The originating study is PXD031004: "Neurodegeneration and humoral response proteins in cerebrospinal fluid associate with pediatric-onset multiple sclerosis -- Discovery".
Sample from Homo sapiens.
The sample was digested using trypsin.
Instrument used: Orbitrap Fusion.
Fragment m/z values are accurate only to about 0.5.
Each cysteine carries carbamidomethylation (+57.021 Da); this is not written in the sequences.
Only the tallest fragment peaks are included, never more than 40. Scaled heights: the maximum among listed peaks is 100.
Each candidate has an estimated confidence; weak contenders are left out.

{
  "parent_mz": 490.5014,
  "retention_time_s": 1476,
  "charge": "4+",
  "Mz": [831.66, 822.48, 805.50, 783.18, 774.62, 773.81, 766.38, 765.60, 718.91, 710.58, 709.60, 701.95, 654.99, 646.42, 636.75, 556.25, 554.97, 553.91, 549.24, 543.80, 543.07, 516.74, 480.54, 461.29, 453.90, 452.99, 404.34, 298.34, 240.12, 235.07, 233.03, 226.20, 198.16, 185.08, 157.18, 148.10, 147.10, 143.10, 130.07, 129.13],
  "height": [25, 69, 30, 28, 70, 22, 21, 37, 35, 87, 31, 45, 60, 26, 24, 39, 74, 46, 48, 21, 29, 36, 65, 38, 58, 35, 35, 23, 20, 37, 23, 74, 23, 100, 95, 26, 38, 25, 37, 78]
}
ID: LAIPQQSDFHNNRYQK
Certainty: confident
Modified residues: none
Formula: C86H131N27O26
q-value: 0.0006
Precursor neutral mass: 1957.976 Da
Residues the ladder does not order: L1-A2, S7-D8, F9-H10, N11-Q15
Interpreted peaks: 129.13 (y1-18), 147.10 (y1), 157.18 (a2), 185.08 (b2), 198.16 (b4^2+), 298.34 (b3), 553.91 (y8^2+), 554.97 (y13^3+), 654.99 (y10^2+), 718.91 (y11^2+), 773.81 (y12-18^2+), 783.18 (y12^2+), 805.50 (y6-17), 822.48 (y6), 831.66 (y13^2+)